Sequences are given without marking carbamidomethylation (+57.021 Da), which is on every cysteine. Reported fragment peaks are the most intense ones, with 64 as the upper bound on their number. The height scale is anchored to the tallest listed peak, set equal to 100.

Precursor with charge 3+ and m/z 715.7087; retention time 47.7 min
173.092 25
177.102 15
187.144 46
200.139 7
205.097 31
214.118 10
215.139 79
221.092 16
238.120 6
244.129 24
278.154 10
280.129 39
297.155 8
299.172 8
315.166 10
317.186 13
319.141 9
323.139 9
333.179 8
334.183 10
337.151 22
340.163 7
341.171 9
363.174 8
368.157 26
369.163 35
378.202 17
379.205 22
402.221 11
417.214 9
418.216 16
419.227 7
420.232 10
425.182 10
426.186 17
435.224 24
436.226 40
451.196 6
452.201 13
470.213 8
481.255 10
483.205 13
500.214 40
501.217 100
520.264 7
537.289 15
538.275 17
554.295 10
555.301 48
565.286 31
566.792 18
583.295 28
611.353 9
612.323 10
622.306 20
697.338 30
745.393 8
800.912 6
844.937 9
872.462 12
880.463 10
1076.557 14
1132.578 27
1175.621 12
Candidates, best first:
- TAAAAAAQTNVVYQHLSAVMK - 0.90
Mods: none
Calculated mass: 2144.1048 Da
Precursor error: -0.3 ppm
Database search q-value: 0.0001
Matched peaks: {"y2": 278.154, "y9": 1076.557, "y10": 1175.621, "y13++": 745.393, "y15++": 844.937, "y16++": 880.463, "b2": 173.092, "b3": 244.129, "b4": 315.166, "y14-NH3++": 800.912, "b4-H2O": 297.155}

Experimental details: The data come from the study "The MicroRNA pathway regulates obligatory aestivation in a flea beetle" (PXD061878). Species: Psylliodes chrysocephalus. Conditions of this sample: material: whole body, adult females (pool of 4). The protease used was trypsin. The instrument in this experiment was Q Exactive; ions were fragmented by HCD.